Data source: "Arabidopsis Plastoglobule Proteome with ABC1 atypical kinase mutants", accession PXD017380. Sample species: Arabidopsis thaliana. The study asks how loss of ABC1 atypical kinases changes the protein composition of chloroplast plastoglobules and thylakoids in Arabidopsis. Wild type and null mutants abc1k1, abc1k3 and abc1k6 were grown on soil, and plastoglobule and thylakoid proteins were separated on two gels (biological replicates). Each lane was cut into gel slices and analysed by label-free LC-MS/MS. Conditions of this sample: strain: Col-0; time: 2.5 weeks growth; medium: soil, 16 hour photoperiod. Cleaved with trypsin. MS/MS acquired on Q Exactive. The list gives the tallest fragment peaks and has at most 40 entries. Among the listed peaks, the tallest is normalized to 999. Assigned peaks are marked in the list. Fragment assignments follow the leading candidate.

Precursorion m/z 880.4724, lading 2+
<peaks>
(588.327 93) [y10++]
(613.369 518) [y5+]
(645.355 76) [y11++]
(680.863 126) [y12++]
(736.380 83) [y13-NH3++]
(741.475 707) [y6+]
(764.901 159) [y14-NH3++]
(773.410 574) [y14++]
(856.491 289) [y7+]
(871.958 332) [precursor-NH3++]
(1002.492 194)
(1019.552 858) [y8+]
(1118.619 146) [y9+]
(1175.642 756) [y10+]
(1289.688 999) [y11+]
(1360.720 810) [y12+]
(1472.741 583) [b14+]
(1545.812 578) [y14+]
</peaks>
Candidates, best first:
1. TIGQANGVYDKPLDLR (99%)
Monoisotopic mass: 1758.9264 Da; Precursor error: +2.2 ppm; Explained intensity: 98%; Bond coverage: 10 of 15; Measured neutral mass: 1758.930 Da